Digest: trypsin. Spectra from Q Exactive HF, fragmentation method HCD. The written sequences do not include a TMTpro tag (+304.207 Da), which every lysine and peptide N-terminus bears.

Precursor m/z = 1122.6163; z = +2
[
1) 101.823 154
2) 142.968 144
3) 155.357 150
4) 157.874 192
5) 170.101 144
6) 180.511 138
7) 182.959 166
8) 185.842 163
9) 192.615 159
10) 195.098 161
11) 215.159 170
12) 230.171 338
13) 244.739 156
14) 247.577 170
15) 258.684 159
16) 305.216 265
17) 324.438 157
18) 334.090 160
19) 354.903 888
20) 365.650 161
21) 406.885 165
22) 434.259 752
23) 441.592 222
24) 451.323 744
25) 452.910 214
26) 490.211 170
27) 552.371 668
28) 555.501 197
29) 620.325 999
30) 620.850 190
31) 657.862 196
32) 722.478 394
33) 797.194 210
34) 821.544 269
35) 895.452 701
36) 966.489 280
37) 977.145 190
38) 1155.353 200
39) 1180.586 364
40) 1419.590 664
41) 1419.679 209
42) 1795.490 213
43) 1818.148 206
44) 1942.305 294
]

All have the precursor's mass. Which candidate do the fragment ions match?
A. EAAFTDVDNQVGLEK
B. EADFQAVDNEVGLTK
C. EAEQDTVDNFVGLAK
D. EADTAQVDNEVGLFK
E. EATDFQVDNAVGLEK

EADFQAVDNEVGLTK, choice B. The counts of b and y ions that match are 2 for A, 9 for B, 2 for C, 3 for D and 2 for E.

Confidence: confident, 99%
Annotation: b3 at 620.325; b1 at 434.259; y1 at 451.323; b5 at 895.452; y2 at 552.371; y4 at 722.478; b8 at 1180.586; b6 at 966.489; y5 at 821.544; intact tag at 305.216